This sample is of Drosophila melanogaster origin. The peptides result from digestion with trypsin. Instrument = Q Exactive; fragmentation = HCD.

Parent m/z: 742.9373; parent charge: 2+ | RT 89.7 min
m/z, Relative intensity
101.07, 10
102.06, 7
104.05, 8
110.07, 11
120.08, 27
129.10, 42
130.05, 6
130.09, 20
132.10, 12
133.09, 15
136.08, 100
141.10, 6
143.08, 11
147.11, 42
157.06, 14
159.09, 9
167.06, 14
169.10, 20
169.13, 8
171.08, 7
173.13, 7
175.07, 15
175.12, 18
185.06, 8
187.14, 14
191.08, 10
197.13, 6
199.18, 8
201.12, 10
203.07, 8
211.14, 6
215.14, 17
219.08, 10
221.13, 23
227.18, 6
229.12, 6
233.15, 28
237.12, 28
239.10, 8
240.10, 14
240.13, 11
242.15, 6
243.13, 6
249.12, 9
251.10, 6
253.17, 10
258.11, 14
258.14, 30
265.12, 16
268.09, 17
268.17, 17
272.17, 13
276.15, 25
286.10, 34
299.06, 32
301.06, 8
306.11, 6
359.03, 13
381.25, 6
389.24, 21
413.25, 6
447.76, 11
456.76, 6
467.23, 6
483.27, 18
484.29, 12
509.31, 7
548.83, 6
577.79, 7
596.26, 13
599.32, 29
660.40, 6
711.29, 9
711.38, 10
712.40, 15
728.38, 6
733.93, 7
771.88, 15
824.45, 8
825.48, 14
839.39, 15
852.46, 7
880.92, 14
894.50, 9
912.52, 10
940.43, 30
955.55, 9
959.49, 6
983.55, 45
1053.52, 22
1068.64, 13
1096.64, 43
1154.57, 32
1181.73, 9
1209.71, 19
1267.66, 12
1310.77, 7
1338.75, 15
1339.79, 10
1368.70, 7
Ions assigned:
- y(1)+, 147.11
- y(2)+, 276.15
- y(3)+, 389.24
- y(6)+, 660.40
- b(4)+, 484.29
- b(5)+, 599.32
- b(6)+, 712.40
- b(7)+, 825.48
- b(7)++, 413.25
- b(8)+, 912.52
- b(8)++, 456.76
- b(9)+, 983.55
- b(10)+, 1096.64
- b(10)++, 548.83
- b(11)+, 1209.71
- b(12)+, 1338.75
- y(1)-H2O+, 129.10
- y(1)-NH3+, 130.09
- y(2)-H2O+, 258.14
- b(2)-NH3+, 253.17
- b(8)-H2O+, 894.50
- b(8)-H2O++, 447.76
- b(9)-H2O++, 483.27
- a(9)+, 955.55
- a(10)+, 1068.64
- a(11)+, 1181.73
- a(12)+, 1310.77
- p-H2O++, 733.93
- imm E, 102.06
Peptide: LRVDDLLSALLEK, near certain, 99%
Modified residues: none
Molecular formula: C66H117N17O21
Intensity explained: 34%
Bonds covered: 9 of 12
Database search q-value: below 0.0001
Species: Drosophila melanogaster
Residues whose order the peaks leave open: L1-D4